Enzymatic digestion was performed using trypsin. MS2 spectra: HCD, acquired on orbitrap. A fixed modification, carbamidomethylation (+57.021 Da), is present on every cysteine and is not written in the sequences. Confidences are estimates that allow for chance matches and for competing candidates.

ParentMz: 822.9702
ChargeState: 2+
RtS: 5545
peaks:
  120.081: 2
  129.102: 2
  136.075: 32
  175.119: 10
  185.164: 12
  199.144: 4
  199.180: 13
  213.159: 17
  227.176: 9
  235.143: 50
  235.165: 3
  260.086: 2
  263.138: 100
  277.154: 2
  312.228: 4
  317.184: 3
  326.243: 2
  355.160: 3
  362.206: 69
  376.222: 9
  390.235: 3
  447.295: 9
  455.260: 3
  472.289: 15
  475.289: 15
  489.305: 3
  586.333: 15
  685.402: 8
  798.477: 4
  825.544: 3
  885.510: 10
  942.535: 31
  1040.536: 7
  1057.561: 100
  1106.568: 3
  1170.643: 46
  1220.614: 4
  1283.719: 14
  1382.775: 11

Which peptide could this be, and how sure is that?
YVVLIN[+0.9840]GSLVNPSLR
Confidence: 0.99

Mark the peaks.
136.08 -> imm. Y, 175.12 -> y1, 185.16 -> internal-VL-CO, 199.14 -> internal-VV, 199.18 -> internal-LI-CO, 213.16 -> internal-VL, 227.18 -> internal-LI, 235.14 -> a2, 260.09 -> internal-N[+0.9840]GS, 263.14 -> b2, 312.23 -> internal-VVL, 326.24 -> internal-VLI, 362.21 -> b3, 447.30 -> a4, 455.26 -> y4-NH3, 472.29 -> y4, 475.29 -> b4, 586.33 -> y5, 685.40 -> y6, 798.48 -> y7, 885.51 -> y8, 942.54 -> y9, 1040.54 -> y10-NH3, 1057.56 -> y10, 1170.64 -> y11, 1283.72 -> y12, 1382.78 -> y13

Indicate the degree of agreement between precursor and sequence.
The deviation from the calculated m/z of 822.9696 is +0.7 ppm.

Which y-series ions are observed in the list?
y1, y4, y5, y6, y7, y8, y9, y10, y11, y12 and y13.

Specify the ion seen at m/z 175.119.
Assignment for m/z 175.119: y1, i.e. the last residue (R), charge 1+.